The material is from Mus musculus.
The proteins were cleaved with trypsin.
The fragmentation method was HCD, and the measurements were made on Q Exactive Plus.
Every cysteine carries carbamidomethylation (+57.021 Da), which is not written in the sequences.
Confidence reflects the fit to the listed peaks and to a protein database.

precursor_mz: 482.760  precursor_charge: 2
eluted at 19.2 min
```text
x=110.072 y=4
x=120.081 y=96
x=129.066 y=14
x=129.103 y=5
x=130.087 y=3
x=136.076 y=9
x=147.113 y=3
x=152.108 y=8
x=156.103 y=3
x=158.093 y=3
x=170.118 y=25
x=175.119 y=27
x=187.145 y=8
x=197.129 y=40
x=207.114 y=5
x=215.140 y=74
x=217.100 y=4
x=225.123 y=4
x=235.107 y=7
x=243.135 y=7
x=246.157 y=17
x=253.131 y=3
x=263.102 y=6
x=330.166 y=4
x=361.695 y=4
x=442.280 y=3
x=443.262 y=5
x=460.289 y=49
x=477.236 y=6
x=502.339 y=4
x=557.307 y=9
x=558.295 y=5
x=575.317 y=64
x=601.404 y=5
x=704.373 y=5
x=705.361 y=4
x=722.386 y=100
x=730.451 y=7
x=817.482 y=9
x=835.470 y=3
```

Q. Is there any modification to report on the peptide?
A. Yes. Modification(s): hydroxyisobutyrylation on K5.

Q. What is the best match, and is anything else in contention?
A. EIFDK[hydroxyisobutyryl]AR (0.90)

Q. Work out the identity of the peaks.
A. imm. F (120.081); y1-NH3 (158.093); y1 (175.119); a2 (215.140); b2-H2O (225.123); FD-CO internal (235.107); b2 (243.135); y2 (246.157); FD internal (263.102); DK[hydroxyisobutyryl] internal (330.166); y5^2 (361.695); y3-H2O (442.280); y3-NH3 (443.262); y3 (460.289); FDK[hydroxyisobutyryl] internal (477.236); y4-H2O (557.307); y4-NH3 (558.295); y4 (575.317); y5-H2O (704.373); y5-NH3 (705.361); y5 (722.386); y6 (835.470)

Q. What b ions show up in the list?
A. b2.

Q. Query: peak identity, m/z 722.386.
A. The m/z 722.386 peak is y5, meaning the last 5 residues (FDKAR), charge 1+.